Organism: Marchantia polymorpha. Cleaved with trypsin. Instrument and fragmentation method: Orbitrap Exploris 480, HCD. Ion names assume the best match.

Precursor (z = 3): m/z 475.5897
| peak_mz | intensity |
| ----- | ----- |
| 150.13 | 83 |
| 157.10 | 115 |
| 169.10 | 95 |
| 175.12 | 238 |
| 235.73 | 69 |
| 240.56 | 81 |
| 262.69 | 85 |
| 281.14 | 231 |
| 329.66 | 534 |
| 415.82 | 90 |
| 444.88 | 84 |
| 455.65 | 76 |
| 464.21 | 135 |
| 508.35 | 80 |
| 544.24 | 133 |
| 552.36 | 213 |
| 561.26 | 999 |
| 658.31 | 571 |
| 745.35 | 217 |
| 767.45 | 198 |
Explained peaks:
- y1 +R, 175.12
- y4 +SSD, 464.21
- y5 +P, 561.26
- y5(2+), 281.14
- y6 +P, 658.31
- y6(2+), 329.66
- y7 +S, 745.35
- b5, 552.36
- b7 +QS, 767.45
- y5-NH3, 544.24
- internal PA, 169.10
Proposed sequence: KRPAVQSPPSSDR
Confidence in the match: very high, 99%
Monoisotopic mass: 1423.7532 Da
Error: -4.1 ppm
Explained intensity: 82%
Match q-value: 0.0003
Protein: DNA topoisomerase I (AXG93_1247s1150, A0A176WPS1)
Residues whose order the peaks leave open: K1-V5, S10-D12